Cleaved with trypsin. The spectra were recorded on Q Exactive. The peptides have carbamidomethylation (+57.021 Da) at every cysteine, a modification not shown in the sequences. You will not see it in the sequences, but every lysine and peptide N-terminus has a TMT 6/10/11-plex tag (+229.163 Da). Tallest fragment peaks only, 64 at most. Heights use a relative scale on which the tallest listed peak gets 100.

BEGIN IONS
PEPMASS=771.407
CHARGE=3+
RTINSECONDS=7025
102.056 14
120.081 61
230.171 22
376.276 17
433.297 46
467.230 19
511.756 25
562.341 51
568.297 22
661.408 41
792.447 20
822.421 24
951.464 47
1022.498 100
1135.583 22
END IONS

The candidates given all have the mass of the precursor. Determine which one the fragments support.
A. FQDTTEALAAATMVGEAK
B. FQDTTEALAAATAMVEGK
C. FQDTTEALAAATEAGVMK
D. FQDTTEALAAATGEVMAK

(B)

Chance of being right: 0.99
Fragment annotation: {"immonium E": 102.056, "immonium F": 120.081, "intact tag": 230.171, "y1": 376.276, "y2": 433.297, "y3": 562.341, "y4": 661.408, "y5": 792.447, "b5": 822.421, "b6": 951.464, "b7": 1022.498, "b8": 1135.583}